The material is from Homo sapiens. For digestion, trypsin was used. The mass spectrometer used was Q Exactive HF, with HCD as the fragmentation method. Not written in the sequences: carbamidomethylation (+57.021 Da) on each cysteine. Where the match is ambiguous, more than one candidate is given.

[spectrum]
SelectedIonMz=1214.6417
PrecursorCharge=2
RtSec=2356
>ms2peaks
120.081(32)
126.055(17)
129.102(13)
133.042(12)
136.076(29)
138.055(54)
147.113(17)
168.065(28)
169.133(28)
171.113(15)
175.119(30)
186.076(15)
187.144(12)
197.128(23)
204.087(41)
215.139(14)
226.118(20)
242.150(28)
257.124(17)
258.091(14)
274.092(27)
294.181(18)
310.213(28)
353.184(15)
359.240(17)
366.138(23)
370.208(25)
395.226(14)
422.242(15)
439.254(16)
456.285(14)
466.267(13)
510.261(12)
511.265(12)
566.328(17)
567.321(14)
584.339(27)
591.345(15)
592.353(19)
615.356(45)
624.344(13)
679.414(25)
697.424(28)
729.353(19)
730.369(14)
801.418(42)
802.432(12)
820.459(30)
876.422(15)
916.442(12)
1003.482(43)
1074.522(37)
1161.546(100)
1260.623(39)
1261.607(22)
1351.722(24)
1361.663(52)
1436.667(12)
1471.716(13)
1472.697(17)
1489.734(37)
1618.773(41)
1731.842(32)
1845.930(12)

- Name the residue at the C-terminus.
  Arginine [R].

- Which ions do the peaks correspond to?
  175.119: y1
359.240: y3
615.356: y5
801.418: y7
916.442: y8
1003.482: y9
1074.522: y10
1161.546: y11
1260.623: y12
1361.663: y13
1489.734: y14
1618.773: y15
1731.842: y16
215.139: b2
456.285: b4
584.339: b5
697.424: b6
1471.716: y14-H2O
1472.697: y14-NH3
197.128: b2-H2O
310.213: b3-H2O
439.254: b4-NH3
566.328: b5-H2O
567.321: b5-NH3
679.414: b6-H2O
187.144: a2
242.150: IQ internal
257.124: QQ internal
370.208: IQQ internal

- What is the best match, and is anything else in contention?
  LTIQQLLEQTVSASDADQQALR
Match probability: 99%

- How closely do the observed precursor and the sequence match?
  The m/z calculates to 1214.6375, so the error is +3.4 ppm.

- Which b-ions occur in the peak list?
  b2, b4, b5 and b6.